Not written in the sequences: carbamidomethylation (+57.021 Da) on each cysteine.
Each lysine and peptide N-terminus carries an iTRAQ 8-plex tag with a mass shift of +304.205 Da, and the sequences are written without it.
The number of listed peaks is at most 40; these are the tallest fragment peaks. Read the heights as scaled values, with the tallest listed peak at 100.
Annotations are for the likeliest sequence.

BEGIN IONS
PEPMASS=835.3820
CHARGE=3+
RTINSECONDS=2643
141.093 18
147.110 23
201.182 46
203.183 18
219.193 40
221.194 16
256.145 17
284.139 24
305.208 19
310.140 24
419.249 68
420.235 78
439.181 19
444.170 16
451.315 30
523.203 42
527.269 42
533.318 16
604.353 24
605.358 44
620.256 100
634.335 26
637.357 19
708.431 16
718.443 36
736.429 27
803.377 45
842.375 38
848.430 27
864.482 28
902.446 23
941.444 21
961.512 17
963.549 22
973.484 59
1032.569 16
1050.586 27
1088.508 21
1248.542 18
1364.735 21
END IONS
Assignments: 527.27 y4 | 842.38 y7 | 941.44 y8 | 1088.51 y9 | 1248.54 y10 | 419.25 b1 | 803.38 b5 | 902.45 b6 | 973.48 b7 | 444.17 int(PWC)
Candidates, best first:
#1 NPDGDVAPWCFVAEDHSQR (fairly confident, 90%)
Monoisotopic mass: 2503.1493 Da
Mass error: -10.0 ppm
Cleavages seen: 9 of 18
Precursor neutral mass: 2503.124 Da
Order not shown by the fragments: P2-D5, P8-W9, A13-D15, H16-R19

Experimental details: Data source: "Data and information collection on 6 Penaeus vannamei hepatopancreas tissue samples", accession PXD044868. The material is from Penaeus vannamei. The sample: material: hepatopancreas; treatment: white spot syndrome virus infection; time: 12 h post infection. The proteins had been digested by trypsin. Spectra were acquired on Q Exactive HF.